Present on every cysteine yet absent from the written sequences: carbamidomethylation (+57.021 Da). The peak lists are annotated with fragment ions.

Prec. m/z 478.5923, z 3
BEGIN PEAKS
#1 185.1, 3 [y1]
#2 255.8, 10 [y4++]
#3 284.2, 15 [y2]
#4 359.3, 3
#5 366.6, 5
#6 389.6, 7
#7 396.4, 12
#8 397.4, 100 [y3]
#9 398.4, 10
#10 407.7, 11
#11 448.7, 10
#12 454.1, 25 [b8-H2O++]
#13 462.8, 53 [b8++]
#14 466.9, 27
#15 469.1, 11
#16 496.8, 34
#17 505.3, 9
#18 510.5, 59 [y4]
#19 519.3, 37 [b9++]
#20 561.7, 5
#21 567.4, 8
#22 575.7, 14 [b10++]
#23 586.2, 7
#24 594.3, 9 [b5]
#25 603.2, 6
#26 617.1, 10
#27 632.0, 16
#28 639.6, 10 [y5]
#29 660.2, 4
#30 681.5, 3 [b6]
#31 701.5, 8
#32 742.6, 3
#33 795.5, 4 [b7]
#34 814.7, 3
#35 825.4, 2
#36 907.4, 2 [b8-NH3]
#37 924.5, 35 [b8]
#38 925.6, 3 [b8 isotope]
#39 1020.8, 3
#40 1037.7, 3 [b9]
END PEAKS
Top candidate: VEHVESNEILVR[+10.0083]
Confidence: 0.99
Mods: a heavy SILAC label on R12; Calculated mass: 1432.7550 Da; Mass error: +0.1 ppm; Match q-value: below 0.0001; Source protein: DNA-directed RNA polymerase subunit beta (rpoB, A6QEJ4); Position in protein: 681-692; Organism: Staphylococcus aureus

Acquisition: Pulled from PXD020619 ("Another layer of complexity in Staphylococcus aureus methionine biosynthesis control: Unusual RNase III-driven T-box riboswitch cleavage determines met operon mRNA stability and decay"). Material from Staphylococcus aureus subsp. aureus str. Newman was analysed. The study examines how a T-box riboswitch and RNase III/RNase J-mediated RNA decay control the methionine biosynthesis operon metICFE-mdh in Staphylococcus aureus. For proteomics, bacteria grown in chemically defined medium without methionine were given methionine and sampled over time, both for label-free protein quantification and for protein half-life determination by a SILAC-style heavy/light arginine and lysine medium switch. Sample conditions: strain: Newman; material: cells; medium: chemically defined medium without methionine; treatment: methionine addition after methionine deprivation; dose: 10 mM methionine. Protease for the digest: trypsin. Fragment m/z values are accurate only to about 0.5.